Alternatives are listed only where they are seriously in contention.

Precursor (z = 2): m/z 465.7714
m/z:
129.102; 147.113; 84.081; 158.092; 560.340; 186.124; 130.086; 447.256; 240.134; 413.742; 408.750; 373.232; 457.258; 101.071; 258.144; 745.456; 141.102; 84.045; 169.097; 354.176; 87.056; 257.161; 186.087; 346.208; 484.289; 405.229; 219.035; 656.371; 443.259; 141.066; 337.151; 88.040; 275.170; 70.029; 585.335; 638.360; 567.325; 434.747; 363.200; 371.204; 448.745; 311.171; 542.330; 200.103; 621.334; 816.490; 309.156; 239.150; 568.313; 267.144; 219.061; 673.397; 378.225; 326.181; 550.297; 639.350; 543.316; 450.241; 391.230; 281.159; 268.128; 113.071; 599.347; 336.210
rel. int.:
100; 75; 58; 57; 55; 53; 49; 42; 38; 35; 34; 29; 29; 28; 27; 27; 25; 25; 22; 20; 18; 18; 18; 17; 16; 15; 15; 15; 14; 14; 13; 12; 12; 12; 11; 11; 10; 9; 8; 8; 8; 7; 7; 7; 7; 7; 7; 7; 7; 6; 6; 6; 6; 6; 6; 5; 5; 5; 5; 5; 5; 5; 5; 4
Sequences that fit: {"NAK[+57.0215]LTAQK": 0.90}
Mods: carbamidomethylation on K3 | Molecular formula: C39H71N13O13 | Calculated monoisotopic mass: 929.5294 Da | Bonds covered: 7 of 7 | Observed mass: 929.528 Da | Residues the ladder does not order: none
Labelled peaks:
y1 +K: 147.113
y2 +Q: 275.170
y3 +A: 346.208
y4 +T: 447.256
y5 +L: 560.340
y6 +K[+57.0215]: 745.456
y6(2+): 373.232
y7 +A: 816.490
y7(2+): 408.750
b2 +NA: 186.087
b3 +K[+57.0215]: 371.204
b4 +L: 484.289
b5 +T: 585.335
b6 +A: 656.371
y1-H2O: 129.102
y1-NH3: 130.086
y2-H2O: 257.161
y2-NH3: 258.144
y5-H2O: 542.330
y5-NH3: 543.316
b3-NH3: 354.176
b5-H2O: 567.325
b5-NH3: 568.313
b6-H2O: 638.360
b6-NH3: 639.350
a1: 87.056
a2: 158.092
p-NH3(2+): 457.258
int. AQ: 200.103
imm(Q-NH3): 84.045
imm(K-NH3): 84.081
imm(Q): 101.071

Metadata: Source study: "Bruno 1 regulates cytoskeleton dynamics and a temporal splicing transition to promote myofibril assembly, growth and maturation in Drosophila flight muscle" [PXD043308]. Sampled organism(s): Drosophila melanogaster. The sample: material: flight muscle. The protein sample was treated with trypsin for digestion. MS2 spectra: HCD, acquired on Q Exactive HF.